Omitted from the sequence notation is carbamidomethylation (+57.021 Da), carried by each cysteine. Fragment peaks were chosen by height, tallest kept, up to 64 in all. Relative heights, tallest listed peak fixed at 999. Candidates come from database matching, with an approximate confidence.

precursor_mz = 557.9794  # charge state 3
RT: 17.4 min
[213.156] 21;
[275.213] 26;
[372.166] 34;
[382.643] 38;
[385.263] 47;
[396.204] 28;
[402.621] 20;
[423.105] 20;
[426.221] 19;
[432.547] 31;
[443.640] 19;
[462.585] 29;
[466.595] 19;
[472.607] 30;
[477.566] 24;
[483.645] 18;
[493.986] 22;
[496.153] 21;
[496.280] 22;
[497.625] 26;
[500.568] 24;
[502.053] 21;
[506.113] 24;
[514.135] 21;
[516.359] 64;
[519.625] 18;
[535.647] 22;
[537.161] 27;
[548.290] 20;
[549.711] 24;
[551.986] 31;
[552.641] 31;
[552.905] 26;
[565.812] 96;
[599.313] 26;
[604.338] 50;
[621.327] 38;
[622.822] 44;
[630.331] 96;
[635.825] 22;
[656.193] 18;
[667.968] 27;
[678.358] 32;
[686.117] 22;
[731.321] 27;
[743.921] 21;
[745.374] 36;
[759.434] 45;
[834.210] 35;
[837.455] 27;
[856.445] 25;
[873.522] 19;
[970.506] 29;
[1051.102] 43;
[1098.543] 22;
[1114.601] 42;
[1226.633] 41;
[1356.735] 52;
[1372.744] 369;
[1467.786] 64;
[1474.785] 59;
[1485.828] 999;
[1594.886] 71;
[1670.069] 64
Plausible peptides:
1) SVLLEEKNNEIQKK [secure]
PTMs: none | Elemental formula: C72H126N20O25 | Monoisotopic mass: 1670.9203 Da | Explained intensity: 53% | Backbone bonds with an ion: 7 of 13 | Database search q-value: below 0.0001 | Order not shown by the fragments: S1-V2, E6-N8, N9-E10, I11-Q12
Identified fragments:
- y2, 275.213
- y4, 516.359
- precursor-H2O+++, 551.986
- y9++, 565.812
- y10-H2O++, 621.327
- y10++, 630.331
- y11-NH3++, 678.358
- y6, 759.434
- y7-NH3, 856.445
- y11, 1372.744
- y12, 1485.828

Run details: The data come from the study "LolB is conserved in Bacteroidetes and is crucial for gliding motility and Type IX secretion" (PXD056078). The sample under study is from Flavobacterium johnsoniae. Proteins were digested with trypsin. Acquisition was done on timsTOF Pro.